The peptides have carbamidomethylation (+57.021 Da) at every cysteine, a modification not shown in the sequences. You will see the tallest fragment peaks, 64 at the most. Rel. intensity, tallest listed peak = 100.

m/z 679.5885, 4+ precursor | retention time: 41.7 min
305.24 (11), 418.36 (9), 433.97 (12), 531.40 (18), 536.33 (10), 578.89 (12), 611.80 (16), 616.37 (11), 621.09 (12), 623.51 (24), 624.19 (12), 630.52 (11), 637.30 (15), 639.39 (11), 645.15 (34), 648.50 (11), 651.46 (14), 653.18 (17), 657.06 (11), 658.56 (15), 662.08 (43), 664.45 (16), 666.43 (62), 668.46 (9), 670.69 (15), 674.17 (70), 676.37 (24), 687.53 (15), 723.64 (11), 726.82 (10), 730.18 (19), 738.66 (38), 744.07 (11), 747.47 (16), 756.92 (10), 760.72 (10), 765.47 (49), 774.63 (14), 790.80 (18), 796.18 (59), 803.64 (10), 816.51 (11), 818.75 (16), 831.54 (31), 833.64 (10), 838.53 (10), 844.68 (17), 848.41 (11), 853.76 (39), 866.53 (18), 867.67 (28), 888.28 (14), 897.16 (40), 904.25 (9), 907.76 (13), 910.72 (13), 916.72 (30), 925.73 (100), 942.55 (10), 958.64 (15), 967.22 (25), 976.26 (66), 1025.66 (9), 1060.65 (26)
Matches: {"TKGSYEVTGSDDETGKTQGSGVLLASK": "99%"}
Formula: C113H187N31O46 | Calculated mass: 2714.3246 Da | Mass error: +0.1 ppm | Share of listed intensity explained: 55% | Species: Pogona vitticeps | Measured neutral mass: 2714.325 Da | Residues whose order the peaks leave open: T1-E6, G15-K16, T17-Q18, A25-K27
Explained peaks:
925.73,y(19)^2
674.17,y(14)^2
976.26,y(20)^2
666.43,b(6)
796.18,y(16)^2
765.47,b(7)
897.16,y(18)^2
853.76,y(17)^2
738.66,y(15)^2
831.54,y(9)
1060.65,y(11)
623.51,y(13)^2
866.53,b(8)
531.40,y(5)
747.47,b(7)-H2O
687.53,y(7)
774.63,y(8)
433.97,b(8)^2
630.52,y(6)
305.24,y(3)
942.55,y(10)-NH3
838.53,a(8)
418.36,y(4)
1025.66,y(21)^2

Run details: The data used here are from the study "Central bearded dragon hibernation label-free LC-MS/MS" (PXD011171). Biological source: Pogona vitticeps. Digestion of the proteins employed trypsin. Instrument: Orbitrap Fusion Lumos. Fragments were measured at unit resolution, so match them within 0.5 m/z.